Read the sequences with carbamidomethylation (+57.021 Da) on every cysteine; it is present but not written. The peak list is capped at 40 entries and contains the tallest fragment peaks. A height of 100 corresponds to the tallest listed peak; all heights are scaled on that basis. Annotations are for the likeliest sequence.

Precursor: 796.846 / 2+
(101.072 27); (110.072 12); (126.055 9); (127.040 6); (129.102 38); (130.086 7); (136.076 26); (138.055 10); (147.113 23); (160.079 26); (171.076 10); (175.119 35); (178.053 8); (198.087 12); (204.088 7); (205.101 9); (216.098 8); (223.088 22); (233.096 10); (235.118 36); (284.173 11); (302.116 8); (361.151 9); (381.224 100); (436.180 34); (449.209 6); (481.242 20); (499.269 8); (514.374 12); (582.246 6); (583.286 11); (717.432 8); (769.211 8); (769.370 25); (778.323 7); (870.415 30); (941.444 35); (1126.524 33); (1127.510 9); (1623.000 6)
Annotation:
| m/z | ion |
|---|---|
| 101.072 | Imm-Q |
| 110.072 | Imm-H |
| 129.102 | y1-H2O |
| 130.086 | y1-NH3 |
| 147.113 | y1 |
| 205.101 | a2 |
| 233.096 | b2 |
| 235.118 | int. PH |
| 284.173 | y2 |
| 302.116 | b3-H2O |
| 381.224 | y3 |
| 583.286 | y5 |
| 769.370 | y6 |
| 870.415 | y7 |
| 941.444 | y8 |
| 1126.524 | y10 |
ID: MTSM(+15.99)GQATWSDPHK (99%)
Bond coverage: 9 of 13; From protein: L-xylulose reductase (DCXR, Q7Z4W1); Order not fixed by the main ion series: M1-T2, S3-M4, G5-Q6, S10-D11

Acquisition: The specimen is from Homo sapiens. Sample conditions: material: liver tissue; method: LC-MS/MS, Q Exactive HF. Ions fragmented via HCD.